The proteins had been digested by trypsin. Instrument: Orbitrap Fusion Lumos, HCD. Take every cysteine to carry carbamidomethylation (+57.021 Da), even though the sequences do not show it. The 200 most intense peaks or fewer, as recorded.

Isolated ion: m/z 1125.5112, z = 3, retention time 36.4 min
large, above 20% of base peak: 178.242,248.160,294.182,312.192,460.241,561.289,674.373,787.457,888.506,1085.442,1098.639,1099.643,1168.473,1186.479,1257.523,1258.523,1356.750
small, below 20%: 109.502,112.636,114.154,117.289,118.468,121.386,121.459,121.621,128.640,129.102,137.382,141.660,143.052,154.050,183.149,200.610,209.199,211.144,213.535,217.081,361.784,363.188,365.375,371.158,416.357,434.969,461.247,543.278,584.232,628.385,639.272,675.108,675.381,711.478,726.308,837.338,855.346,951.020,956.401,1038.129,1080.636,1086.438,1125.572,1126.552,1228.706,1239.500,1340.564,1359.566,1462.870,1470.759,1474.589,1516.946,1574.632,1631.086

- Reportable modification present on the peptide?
  None to report.

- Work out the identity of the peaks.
  248.160 [y2] | 363.188 [y3] | 460.241 [y4] | 561.289 [y5] | 674.373 [y6] | 787.457 [y7] | 888.506 [y8] | 1098.639 [y10] | 1470.759 [y14] | 639.272 [b6] | 726.308 [b7] | 855.346 [b8] | 956.401 [b9] | 1085.442 [b10] | 1186.479 [b11] | 1257.523 [b12] | 1574.632 [b15] | 129.102 [y1-18] | 543.278 [y5-18] | 1080.636 [y10-18] | 837.338 [b8-18] | 1168.473 [b11-18] | 1239.500 [b12-18] | 1340.564 [b13-18] | 183.149 [internal PI-28] | 211.144 [internal PI] | 217.081 [internal SE] | 294.182 [internal PIT-18] | 312.192 [internal PIT] | 461.247 [y4 M+1] | 675.381 [y6 M+1] | 1086.438 [b10 M+1] | 1099.643 [y10 M+1] | 1258.523 [b12 M+1]

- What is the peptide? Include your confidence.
    ATEEAHSETETATDTNSEDGAEPITIITPDTK, 99%

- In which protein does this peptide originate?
  Diguanylate cyclase (CTM59_07215, A0A2M8TJ42), residues 424 to 455 (other genes whose proteins hold it: 1).

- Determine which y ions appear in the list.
  y2, y3, y4, y5, y6, y7, y8, y10 and y14.

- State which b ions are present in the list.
  b6, b7, b8, b9, b10, b11, b12 and b15.